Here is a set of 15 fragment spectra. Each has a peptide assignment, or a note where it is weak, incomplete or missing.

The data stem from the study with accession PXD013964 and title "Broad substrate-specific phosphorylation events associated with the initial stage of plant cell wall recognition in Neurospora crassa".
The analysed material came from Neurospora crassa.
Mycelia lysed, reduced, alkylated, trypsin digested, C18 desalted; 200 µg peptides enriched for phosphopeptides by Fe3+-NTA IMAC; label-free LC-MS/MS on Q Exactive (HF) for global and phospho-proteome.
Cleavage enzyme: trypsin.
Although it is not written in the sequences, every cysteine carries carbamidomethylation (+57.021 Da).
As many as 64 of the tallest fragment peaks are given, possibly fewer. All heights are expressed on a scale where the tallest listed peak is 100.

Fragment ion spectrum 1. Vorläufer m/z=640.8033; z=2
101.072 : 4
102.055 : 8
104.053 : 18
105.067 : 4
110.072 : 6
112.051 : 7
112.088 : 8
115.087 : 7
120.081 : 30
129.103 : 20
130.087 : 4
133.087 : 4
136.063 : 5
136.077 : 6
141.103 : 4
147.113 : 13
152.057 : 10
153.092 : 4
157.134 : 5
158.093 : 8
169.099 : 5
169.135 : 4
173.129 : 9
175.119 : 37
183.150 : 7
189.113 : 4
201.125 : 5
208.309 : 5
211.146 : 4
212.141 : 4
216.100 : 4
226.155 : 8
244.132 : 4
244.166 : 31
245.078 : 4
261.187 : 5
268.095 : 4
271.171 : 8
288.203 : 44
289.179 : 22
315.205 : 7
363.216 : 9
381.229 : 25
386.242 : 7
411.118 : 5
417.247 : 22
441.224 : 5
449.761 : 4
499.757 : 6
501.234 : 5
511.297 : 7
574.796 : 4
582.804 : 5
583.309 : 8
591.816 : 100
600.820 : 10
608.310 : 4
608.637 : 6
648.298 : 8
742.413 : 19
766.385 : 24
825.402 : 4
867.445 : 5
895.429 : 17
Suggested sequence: SQS(ph)RPLDELR
ID confidence: moderate
Runners-up: S(ph)QSRPLDELR (very weak)
Localization is not certain.
Organism: Neurospora crassa
Fragment assignments for the first candidate: y1 175.12, y2 288.20, y3 417.25, y6 742.41, y7(2+) 449.76, b2 216.10, y1-NH3 158.09, b4-H3PO4 441.22, b7-H3PO4 766.39, b8-H3PO4 895.43, p-H3PO4(2+) 591.82, internal PL-CO 183.15, internal PL 211.15, internal DE 245.08, immonium Q 101.07, immonium E 102.06, immonium R-NH3 112.09

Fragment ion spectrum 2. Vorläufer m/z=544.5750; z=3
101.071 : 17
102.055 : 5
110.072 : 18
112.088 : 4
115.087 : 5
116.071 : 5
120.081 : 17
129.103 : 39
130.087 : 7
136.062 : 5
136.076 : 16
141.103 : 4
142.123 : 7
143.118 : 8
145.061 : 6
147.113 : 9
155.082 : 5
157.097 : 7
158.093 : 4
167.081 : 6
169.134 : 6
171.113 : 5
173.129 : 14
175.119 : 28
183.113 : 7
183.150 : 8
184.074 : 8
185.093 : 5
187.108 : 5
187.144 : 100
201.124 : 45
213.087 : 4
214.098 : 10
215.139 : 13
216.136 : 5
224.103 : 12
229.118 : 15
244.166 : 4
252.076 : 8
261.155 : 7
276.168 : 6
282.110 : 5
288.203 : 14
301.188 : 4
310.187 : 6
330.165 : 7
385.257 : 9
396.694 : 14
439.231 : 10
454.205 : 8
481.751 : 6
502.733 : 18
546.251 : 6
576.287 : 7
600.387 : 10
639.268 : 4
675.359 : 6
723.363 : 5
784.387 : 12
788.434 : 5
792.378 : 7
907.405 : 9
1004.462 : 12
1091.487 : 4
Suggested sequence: TIDISPDS(ph)FHYTR
ID confidence: very strong
Runners-up: none
Calculated monoisotopic mass: 1630.7029 Da | Organism: Neurospora crassa | Stretches of unproven order: T1-I2, I4-S8
Fragment assignments: y1 175.12, y2 276.17, y3 439.23, y4 576.29, y5 723.36, b2 215.14, b3 330.17, y1-NH3 158.09, y6-H3PO4 792.38, y6-H3PO4(2+) 396.69, y7-H3PO4 907.41, y7-H3PO4(2+) 454.21, y8-H3PO4 1004.46, y8-H3PO4(2+) 502.73, y9-H3PO4 1091.49, y9-H3PO4(2+) 546.25, a2 187.14, internal SP-CO 157.10, internal SP-H2O 167.08, internal IS-CO 173.13, internal IS-H2O 183.11, internal SP 185.09, internal IS 201.12, internal PD 213.09, internal ID 229.12, immonium H 110.07, immonium R-NH3 112.09, immonium F 120.08, immonium Y 136.08

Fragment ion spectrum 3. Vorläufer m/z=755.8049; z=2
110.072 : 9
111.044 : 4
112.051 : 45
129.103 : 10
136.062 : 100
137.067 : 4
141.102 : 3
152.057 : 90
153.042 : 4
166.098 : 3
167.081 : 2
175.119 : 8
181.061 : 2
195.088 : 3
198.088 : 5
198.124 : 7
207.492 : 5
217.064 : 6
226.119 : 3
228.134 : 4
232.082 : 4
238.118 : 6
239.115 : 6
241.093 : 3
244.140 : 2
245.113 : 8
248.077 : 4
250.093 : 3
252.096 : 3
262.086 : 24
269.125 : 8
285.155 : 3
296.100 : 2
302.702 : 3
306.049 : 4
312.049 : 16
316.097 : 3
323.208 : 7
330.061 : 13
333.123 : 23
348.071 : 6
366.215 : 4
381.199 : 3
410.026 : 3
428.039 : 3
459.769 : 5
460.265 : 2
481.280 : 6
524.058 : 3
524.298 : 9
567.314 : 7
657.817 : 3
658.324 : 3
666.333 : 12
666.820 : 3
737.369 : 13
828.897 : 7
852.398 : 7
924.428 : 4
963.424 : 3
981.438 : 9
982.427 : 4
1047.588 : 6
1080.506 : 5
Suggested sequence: M(ox)NAVEDAPTSHS(ph)R
ID confidence: strong
Runners-up: M(ox)NAVEDAPTS(ph)HSR (very weak); M(ox)NAVEDAPT(ph)SHSR (very weak)
Localization is not certain.
Calculated monoisotopic mass: 1509.5919 Da | Organism: Neurospora crassa | Stretches of unproven order: M1-N2, V4-S12
Fragment assignments for the first candidate: y1 175.12, b2 262.09, b3 333.12, y2-H3PO4 244.14, y3-H3PO4 381.20, y6-H3PO4 666.33, y7-H3PO4 737.37, y8-H3PO4 852.40, y9-H3PO4 981.44, y10-H3PO4 1080.51, b2-CH4SO 198.09, b3-CH4SO 269.13, b3-NH3 316.10, internal NAV 285.16, immonium H 110.07

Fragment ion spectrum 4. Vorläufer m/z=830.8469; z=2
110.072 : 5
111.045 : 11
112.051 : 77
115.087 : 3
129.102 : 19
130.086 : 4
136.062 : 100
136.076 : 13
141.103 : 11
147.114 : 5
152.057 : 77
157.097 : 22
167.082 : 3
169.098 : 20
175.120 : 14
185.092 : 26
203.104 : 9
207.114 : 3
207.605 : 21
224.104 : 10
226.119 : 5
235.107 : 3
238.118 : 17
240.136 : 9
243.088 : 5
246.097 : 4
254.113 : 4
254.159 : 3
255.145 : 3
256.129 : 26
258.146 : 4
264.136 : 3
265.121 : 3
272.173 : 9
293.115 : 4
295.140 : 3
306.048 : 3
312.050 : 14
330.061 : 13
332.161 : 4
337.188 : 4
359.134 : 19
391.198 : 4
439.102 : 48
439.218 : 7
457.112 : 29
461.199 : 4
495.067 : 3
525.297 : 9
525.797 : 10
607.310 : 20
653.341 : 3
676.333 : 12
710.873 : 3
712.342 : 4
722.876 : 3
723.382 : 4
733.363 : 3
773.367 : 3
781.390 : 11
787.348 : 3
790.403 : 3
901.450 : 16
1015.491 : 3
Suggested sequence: SPAYENPQS(ph)PAYEK
ID confidence: very strong
Runners-up: none
Calculated monoisotopic mass: 1659.6818 Da | Organism: Neurospora crassa | Stretches of unproven order: S1-P2, Y4-S9, P10-A11, Y12-E13
Fragment assignments: y1 147.11, y3 439.22, y5 607.31, b2 185.09, b3 256.13, y1-H2O 129.10, y1-NH3 130.09, y2-H2O 258.15, y6-H3PO4 676.33, y9-H3PO4 1015.49, b2-H2O 167.08, b3-H2O 238.12, a2 157.10, internal PAY 332.16, immonium Y 136.08

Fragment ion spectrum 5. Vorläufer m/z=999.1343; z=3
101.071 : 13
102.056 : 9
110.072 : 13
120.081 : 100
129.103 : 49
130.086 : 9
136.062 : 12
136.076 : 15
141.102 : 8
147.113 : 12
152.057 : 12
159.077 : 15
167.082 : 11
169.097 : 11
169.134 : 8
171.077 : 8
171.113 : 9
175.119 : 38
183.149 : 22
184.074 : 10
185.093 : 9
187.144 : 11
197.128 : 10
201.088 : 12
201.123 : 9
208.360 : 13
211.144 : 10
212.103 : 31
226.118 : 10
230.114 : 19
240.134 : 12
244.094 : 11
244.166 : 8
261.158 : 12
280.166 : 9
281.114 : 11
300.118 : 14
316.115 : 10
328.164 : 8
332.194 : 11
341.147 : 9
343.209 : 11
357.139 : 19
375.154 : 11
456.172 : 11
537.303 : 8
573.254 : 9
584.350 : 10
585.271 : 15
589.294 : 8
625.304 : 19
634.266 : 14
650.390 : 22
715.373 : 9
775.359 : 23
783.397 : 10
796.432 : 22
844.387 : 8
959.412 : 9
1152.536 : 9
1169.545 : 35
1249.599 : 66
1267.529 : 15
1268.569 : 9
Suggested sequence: SAAEDVATSKPNPFTIVPIDS(ph)PESSAER
ID confidence: strong
Runners-up: none
Calculated monoisotopic mass: 2994.3859 Da | Organism: Neurospora crassa | Stretches of unproven order: S1-A2, E4-V6, A7-V17, P18-S21, P22-E27
Fragment assignments: y1 175.12, y7 775.36, y11 1267.53, y11(2+) 634.27, b2 159.08, b3 230.11, b6 573.25, y8-H3PO4 844.39, y9-H3PO4 959.41, y11-H3PO4 1169.55, y11-H3PO4(2+) 585.27, b3-H2O 212.10, b4-H2O 341.15, b5-H2O 456.17, internal AED 316.12, internal ESSA 375.15, immonium E 102.06, immonium F 120.08

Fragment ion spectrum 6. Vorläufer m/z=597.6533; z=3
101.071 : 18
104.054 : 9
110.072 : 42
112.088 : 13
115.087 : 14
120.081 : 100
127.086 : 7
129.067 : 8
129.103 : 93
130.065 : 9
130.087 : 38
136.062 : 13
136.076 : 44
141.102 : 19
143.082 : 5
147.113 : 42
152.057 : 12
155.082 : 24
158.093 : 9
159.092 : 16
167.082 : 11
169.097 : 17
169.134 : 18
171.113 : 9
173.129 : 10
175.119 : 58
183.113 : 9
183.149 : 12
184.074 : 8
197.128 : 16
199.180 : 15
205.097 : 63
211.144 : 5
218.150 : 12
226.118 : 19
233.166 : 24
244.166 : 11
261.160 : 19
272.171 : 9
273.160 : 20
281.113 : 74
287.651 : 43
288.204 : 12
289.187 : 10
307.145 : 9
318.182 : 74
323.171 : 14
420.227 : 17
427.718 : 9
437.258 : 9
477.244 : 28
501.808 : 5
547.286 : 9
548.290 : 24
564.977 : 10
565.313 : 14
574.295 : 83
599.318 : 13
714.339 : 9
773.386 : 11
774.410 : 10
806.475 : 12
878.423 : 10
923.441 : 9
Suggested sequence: KLEVLS(ph)PGLTVPGASSR
ID confidence: strong
Runners-up: none
Calculated monoisotopic mass: 1789.9339 Da | Organism: Neurospora crassa | Stretches of unproven order: K1-L9, T10-V11, G13-S16
Fragment assignments: y1 175.12, y5 477.24, y6 574.30, y6(2+) 287.65, y8 774.41, y1-NH3 158.09, b8-H3PO4 806.48, immonium R-NH3 112.09

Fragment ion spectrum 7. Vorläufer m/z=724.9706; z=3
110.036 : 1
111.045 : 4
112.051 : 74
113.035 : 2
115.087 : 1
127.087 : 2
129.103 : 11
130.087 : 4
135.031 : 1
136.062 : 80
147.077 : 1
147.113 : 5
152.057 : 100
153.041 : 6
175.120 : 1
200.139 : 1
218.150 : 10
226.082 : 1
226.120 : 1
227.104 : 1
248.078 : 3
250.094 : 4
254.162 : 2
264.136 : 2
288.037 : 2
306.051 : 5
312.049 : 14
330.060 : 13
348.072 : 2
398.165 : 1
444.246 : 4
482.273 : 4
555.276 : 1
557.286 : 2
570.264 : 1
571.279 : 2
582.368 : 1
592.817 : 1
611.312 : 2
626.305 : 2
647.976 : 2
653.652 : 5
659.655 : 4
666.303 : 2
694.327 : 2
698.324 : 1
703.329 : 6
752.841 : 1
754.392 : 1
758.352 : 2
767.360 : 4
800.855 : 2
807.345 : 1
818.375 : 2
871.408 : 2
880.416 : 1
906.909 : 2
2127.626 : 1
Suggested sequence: RPLDESS(ph)S(ph)PSRNDQPEAK
ID confidence: weak
Runners-up: RPLDES(ph)SS(ph)PSRNDQPEAK (very weak)
Localization is not certain.
Fragment assignments for the first candidate: y1 147.11, y2 218.15, y4 444.25, y10(2+) 571.28, b2 254.16, b4 482.27, b5 611.31, y1-H2O 129.10, y1-NH3 130.09, y2-H2O 200.14, y5-NH3 555.28, b3-H2O(2+) 175.12

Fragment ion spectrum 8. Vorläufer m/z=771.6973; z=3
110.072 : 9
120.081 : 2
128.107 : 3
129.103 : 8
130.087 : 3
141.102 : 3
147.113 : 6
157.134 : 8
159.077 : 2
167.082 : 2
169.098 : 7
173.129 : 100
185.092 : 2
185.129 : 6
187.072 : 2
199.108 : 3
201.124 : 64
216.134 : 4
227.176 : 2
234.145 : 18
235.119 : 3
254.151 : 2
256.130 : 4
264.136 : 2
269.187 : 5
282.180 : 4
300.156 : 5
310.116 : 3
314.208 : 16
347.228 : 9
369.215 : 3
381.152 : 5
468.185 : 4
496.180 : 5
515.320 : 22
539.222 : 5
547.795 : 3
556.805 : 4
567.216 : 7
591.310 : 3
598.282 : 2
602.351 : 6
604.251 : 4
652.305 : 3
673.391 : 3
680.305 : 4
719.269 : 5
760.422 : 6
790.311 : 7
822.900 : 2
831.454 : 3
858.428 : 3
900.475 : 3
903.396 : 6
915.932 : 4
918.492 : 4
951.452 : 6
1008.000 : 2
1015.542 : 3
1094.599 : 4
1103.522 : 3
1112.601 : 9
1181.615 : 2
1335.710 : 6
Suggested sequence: none found

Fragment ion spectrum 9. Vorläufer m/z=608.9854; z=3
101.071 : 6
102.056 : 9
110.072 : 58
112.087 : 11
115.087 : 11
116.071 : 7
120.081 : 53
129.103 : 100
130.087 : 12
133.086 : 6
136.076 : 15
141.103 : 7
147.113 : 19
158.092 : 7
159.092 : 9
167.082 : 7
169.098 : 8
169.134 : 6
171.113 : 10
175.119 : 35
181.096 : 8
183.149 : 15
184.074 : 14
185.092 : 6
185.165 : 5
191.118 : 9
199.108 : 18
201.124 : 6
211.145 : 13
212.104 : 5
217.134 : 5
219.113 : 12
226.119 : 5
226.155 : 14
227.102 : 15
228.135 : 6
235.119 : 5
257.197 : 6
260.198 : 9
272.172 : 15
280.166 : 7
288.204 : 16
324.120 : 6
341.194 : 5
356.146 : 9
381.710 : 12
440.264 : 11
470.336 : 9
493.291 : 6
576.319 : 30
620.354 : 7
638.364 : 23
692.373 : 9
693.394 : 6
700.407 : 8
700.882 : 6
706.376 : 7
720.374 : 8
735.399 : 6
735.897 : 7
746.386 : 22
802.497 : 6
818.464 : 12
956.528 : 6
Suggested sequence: DWYFVERVEMPLIK
ID confidence: moderate
Runners-up: none
Fragment assignments: y1 147.11, y2 260.20, y4 470.34, y8(2+) 493.29, y1-H2O 129.10, y1-NH3 130.09, immonium E 102.06, immonium R-NH3 112.09, immonium F 120.08, immonium Y 136.08, immonium W 159.09

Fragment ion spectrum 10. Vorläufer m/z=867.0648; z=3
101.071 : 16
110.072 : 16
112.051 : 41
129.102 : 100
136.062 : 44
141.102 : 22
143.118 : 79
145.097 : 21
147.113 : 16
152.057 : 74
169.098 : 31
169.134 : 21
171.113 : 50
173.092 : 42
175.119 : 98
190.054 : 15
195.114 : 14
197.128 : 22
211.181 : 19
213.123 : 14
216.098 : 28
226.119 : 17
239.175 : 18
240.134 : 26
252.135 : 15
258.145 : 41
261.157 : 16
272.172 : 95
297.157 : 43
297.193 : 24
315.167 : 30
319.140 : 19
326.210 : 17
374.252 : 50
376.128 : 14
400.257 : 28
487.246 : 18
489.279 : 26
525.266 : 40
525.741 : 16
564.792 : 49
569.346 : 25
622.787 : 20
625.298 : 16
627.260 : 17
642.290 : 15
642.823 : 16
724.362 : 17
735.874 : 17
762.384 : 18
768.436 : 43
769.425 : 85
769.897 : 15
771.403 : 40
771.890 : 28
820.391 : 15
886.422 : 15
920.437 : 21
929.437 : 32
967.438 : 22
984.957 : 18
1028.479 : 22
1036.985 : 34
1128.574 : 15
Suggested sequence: GLSGLSQSNDAS(ph)VSSPAAERDDAKR isolated at M+1
ID confidence: strong
Runners-up: none
Calculated monoisotopic mass: 2597.1719 Da | Stretches of unproven order: G1-L2, L5-S15, P16-D21, A23-K24
Fragment assignments: y1 175.12, y3 374.25, y4 489.28, y10 1128.57, y10(2+) 564.79, b2 171.11, b3 258.15, b4 315.17, y12-H2O(2+) 642.82, y14-H3PO4(2+) 735.87, y18-H3PO4(2+) 929.44, y20-H3PO4(2+) 1036.99, b3-H2O 240.13, b4-H2O 297.16, a2 143.12, immonium Q 101.07

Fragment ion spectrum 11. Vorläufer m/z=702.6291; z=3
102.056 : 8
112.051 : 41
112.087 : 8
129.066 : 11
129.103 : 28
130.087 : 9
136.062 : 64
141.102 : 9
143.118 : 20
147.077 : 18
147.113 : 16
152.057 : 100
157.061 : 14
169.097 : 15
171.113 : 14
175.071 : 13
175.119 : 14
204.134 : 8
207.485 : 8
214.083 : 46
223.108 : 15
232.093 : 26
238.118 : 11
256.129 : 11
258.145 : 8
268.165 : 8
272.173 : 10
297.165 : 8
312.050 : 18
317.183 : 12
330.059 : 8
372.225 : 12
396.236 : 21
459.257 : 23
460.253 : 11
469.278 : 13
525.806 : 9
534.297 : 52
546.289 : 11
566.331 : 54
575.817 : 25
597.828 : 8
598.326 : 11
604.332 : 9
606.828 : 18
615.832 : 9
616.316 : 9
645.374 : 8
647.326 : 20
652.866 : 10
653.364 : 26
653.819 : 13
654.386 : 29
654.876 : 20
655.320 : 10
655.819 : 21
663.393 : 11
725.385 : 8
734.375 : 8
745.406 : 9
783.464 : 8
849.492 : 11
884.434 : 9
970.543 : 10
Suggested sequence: unidentified

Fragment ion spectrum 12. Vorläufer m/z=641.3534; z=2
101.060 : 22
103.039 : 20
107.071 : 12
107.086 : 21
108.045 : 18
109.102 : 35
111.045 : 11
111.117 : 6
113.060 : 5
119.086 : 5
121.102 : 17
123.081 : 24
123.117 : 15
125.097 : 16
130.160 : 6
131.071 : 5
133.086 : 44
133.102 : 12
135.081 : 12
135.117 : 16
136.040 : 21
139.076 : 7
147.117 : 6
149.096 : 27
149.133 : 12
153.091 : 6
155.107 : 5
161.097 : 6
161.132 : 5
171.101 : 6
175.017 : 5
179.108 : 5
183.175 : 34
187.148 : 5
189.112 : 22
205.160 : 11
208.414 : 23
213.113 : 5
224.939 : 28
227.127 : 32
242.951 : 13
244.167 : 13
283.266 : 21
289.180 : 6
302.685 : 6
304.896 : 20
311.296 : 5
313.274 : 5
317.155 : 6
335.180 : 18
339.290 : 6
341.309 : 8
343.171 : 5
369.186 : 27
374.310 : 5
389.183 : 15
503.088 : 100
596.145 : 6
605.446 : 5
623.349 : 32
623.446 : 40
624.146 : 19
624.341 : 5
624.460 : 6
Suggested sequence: not identified

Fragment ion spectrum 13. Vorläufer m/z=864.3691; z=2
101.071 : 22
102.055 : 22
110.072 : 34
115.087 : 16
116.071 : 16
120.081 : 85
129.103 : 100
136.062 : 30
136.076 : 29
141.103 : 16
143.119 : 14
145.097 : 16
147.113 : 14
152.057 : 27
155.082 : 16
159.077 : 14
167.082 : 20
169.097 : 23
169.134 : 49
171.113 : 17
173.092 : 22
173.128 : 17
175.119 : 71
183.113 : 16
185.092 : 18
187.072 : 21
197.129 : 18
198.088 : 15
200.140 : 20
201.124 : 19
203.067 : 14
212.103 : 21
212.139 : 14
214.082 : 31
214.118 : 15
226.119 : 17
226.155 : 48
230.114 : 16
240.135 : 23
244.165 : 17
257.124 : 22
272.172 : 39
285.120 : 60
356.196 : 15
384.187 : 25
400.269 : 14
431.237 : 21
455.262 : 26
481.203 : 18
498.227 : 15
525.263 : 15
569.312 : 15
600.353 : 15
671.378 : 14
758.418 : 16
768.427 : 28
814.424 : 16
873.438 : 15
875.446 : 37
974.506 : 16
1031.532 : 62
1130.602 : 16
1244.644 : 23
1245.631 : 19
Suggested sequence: unidentified

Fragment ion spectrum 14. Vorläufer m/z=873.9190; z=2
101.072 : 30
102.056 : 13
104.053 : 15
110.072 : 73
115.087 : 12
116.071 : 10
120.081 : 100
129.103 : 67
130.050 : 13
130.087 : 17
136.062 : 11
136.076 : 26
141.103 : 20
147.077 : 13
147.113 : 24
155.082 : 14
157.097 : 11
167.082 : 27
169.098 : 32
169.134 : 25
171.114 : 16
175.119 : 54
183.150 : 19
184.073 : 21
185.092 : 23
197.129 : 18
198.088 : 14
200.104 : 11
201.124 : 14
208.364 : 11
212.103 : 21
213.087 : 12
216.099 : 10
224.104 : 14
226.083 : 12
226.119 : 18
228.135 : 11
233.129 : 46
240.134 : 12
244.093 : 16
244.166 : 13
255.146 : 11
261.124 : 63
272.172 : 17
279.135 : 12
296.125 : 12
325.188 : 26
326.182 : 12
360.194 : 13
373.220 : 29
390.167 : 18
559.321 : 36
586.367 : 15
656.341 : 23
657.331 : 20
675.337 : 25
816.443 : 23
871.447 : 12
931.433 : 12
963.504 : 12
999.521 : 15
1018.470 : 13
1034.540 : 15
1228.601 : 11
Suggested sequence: unassigned

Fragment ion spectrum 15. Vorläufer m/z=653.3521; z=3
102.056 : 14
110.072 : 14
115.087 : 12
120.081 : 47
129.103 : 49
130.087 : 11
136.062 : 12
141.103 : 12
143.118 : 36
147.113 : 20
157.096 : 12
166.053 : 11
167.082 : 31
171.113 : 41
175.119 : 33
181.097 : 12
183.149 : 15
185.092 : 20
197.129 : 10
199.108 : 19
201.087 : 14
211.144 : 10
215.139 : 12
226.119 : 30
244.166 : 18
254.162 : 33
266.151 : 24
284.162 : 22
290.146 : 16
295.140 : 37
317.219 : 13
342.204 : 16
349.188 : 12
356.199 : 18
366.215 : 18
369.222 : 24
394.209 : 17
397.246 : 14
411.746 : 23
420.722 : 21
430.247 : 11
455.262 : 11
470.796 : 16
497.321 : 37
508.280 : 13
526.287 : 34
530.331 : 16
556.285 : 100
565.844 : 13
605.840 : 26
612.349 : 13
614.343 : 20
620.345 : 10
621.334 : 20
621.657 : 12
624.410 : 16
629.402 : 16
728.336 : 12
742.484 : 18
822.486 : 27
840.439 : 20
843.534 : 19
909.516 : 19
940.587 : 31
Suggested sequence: none found